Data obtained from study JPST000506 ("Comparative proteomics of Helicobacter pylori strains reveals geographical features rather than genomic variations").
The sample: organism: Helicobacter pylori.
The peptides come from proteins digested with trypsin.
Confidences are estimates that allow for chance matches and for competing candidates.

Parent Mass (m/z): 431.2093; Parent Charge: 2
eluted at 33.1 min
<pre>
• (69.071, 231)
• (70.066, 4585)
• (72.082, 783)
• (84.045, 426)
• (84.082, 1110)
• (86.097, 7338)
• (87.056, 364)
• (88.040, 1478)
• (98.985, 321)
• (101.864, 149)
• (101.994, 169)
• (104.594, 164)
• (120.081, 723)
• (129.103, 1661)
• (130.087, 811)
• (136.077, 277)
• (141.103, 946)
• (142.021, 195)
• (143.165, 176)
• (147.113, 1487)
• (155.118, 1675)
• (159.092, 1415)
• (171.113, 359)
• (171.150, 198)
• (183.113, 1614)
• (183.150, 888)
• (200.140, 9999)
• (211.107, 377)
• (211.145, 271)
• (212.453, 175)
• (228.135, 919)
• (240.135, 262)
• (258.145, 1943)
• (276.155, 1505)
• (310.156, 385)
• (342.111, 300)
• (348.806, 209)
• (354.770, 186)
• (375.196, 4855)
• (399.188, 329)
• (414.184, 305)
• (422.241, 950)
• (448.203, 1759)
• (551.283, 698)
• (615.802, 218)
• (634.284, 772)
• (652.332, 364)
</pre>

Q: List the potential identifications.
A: NIWGDEK
Confidence: good

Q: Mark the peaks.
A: 84.05 imm E-H2O | 84.08 imm K-NH3 | 86.10 imm L/I | 87.06 a1 | 88.04 imm D | 129.10 y1-H2O | 130.09 y1-NH3 | 147.11 y1 | 159.09 imm W | 200.14 a2 | 211.11 b2-NH3 | 228.14 b2 | 258.15 y2-H2O | 276.16 y2 | 448.20 y4 | 634.28 y5

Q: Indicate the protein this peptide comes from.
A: Acetyl-coenzyme A synthetase (acsA, O25686, Helicobacter pylori), residues 482 to 488.

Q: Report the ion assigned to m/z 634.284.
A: mz=634.284; ion=y5; description=the last 5 residues (WGDEK), charge 1+

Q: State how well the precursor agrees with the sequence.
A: Since the calculated m/z is 431.2087, the error works out to +1.4 ppm.

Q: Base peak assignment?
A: The peak at m/z 200.140 comes from a2, that is, the first 2 residues (NI), charge 1+, minus CO.